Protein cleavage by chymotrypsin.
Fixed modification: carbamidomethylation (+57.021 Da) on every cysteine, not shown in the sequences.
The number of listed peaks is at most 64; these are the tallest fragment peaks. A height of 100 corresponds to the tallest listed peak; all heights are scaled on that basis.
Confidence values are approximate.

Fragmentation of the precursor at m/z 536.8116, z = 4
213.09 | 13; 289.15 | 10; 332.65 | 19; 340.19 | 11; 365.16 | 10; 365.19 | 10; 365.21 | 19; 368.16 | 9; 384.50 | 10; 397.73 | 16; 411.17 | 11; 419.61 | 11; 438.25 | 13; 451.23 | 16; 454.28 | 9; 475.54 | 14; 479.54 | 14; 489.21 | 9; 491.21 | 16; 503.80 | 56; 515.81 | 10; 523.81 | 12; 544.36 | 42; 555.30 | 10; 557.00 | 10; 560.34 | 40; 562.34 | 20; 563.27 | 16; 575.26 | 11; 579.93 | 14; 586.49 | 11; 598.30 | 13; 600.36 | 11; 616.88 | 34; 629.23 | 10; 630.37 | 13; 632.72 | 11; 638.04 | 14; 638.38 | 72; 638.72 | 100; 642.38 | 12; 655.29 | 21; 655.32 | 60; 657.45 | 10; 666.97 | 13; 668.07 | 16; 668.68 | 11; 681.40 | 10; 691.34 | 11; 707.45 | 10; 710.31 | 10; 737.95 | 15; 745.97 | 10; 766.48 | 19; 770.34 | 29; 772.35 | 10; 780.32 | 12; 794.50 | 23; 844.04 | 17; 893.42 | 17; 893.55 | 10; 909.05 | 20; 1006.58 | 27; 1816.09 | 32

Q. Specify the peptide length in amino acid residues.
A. Length: 19 residues.

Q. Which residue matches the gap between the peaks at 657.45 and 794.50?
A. The step is 137.05; histidine (H) has residue mass 137.06 and matches it.

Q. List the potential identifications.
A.
1. GSSPELVNKLIPDHIKRQL | 0.99

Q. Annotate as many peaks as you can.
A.
PEL internal: 340.19
y11^3+: 454.28
y8^2+: 503.80
y4: 544.36
y9^2+: 560.34
y10^2+: 616.88
y16^3+: 638.38
y16^3+ isotope: 638.72
y5: 657.45
PELVNK internal: 681.40
y12^2+: 737.95
y6: 794.50
y14^2+: 844.04
y8: 1006.58
y15: 1816.09

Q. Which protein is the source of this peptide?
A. Shaggy-related protein kinase eta (ASK7, Q39011), residues 352 to 370; it is shared, with other genes numbering 2.

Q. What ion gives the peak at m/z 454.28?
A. That peak, m/z 454.28, is y11^3+: the last 11 residues (KLIPDHIKRQL), charge 3+.